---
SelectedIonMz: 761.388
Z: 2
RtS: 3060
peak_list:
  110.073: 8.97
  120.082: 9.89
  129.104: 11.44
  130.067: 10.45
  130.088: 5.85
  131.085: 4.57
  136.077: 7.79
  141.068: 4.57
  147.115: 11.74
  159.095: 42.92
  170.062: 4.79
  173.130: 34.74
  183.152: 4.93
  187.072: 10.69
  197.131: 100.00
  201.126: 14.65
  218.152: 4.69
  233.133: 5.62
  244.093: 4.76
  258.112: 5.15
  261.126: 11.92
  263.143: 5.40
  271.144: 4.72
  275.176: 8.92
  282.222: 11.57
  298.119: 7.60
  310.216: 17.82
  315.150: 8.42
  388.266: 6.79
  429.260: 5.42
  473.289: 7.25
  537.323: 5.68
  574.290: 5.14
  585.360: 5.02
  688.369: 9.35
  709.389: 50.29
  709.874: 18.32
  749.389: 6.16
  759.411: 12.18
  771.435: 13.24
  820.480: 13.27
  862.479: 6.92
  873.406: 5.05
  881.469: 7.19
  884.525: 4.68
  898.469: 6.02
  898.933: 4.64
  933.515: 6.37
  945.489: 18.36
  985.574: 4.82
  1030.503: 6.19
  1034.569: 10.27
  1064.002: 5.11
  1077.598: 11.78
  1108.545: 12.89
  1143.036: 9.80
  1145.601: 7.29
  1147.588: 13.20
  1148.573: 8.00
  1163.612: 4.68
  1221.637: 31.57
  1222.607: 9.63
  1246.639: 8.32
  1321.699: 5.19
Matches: {"GEATETALTC[Carbamidomethyl]LVEK": "fairly confident, 90%"}
Monoisotopic mass: 1520.7392 Da; Bonds covered: 8 of 13; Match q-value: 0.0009; Peptide ends: one end was not made by the enzyme
Annotated peaks: 147.115 [y1], 749.389 [y6], 862.479 [y7], 933.515 [y8], 1034.569 [y9], 1163.612 [y10], 187.072 [b2], 258.112 [b3], 129.104 [y1-H2O], 130.088 [y1-NH3], 1145.601 [y10-H2O], 1246.639 [y11-H2O]

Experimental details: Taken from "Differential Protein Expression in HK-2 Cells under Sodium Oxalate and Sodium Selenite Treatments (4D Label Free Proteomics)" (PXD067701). The sample analysed here came from Homo sapiens. The sample: strain: HK-2; material: cells; treatment: sodium oxalate. Enzymatic digestion was performed using trypsin. MS/MS on Q Exactive, fragmentation by HCD.